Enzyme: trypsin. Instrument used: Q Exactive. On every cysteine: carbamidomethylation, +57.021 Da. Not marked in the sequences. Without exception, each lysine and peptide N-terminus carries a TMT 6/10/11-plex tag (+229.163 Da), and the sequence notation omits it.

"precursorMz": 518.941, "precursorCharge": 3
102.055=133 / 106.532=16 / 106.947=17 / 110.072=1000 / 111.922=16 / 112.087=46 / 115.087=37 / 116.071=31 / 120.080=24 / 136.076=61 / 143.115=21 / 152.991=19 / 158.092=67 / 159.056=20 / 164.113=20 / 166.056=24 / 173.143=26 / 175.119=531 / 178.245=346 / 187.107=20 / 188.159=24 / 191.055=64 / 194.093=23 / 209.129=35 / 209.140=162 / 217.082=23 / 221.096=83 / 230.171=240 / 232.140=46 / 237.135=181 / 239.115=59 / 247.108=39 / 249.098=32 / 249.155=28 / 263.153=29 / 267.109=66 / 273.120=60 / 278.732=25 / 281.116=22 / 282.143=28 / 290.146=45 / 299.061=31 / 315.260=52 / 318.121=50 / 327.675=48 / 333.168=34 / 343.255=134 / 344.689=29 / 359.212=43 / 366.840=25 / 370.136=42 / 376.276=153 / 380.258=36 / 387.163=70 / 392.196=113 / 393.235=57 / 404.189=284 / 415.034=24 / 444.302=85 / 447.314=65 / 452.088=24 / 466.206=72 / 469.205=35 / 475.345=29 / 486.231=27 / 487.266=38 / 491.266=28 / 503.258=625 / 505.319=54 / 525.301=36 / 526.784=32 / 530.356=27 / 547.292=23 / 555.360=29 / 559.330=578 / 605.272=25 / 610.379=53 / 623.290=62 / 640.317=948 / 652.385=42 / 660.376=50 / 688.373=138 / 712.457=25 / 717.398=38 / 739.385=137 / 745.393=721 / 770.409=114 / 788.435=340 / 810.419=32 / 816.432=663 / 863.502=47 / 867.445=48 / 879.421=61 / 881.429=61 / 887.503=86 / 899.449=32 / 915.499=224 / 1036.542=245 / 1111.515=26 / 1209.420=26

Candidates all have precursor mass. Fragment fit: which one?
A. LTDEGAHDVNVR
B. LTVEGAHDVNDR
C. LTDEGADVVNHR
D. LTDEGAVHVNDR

D fits best. The b and y ions that match come to 11 for A, 8 for B, 12 for C and 17 for D.

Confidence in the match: almost certain, 99%
Annotated peaks: 102.055 = Imm-E, 110.072 = Imm-H, 112.087 = Imm-R-17, 158.092 = y1-17, 175.119 = y1, 209.140 = VH-28 internal, 217.082 = TD internal, 230.171 = tag ion, 237.135 = VH internal, 273.120 = y2-17, 290.146 = y2, 315.260 = a1, 343.255 = b1, 387.163 = y3-17, 404.189 = y3, 444.302 = b2, 466.206 = HVND internal, 486.231 = y4-17, 503.258 = y4, 526.784 = b8^2+, 559.330 = b3, 623.290 = y5-17, 640.317 = y5, 660.376 = a4, 688.373 = b4, 717.398 = a5, 739.385 = y6, 745.393 = b5, 788.435 = a6, 810.419 = y7, 816.432 = b6, 867.445 = y8, 887.503 = a7, 915.499 = b7, 1111.515 = y10